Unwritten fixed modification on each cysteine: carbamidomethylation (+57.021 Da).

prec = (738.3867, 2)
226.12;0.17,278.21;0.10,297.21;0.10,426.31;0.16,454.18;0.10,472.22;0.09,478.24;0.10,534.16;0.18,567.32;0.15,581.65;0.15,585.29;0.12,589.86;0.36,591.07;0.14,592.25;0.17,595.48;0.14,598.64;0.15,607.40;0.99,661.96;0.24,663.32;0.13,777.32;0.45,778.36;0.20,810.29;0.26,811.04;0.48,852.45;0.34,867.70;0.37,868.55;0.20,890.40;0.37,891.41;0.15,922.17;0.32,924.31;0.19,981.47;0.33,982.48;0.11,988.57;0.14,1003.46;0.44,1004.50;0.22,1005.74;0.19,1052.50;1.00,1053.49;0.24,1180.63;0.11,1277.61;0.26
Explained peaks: 592.25 is y(5) | 852.45 is y(7) +LM(+15.99) | 981.47 is y(8) +E | 1052.50 is y(9) +A | 1277.61 is y(11) +PQ | 278.21 is b(3)-18 or y(2) | 478.24 is y(4) or b(5)-17 | 1180.63 is y(10) or b(11)-18 | 982.48 is y(8) isotope | 1053.49 is y(9) isotope
Ranking:
- VVPQAELM(+15.99)NTVMK, probability 0.60
- VVPQAELMNTVM(+15.99)K, probability 0.35
Too few site-determining ions to place the modification firmly.
Observed mass: 1474.759 Da

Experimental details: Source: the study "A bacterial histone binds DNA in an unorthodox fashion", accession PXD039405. Experimental condition: organism: Bdellovibrio bacteriovorus; material: cells; extract: sucrose gradient top fraction (soluble cytosolic proteins); method: LTQ Orbitrap Velos, CID, 120 min stepped gradient. Digested with trypsin. MS2 fragmentation method: CID. Fragments were measured at unit resolution, so match them within 0.5 m/z.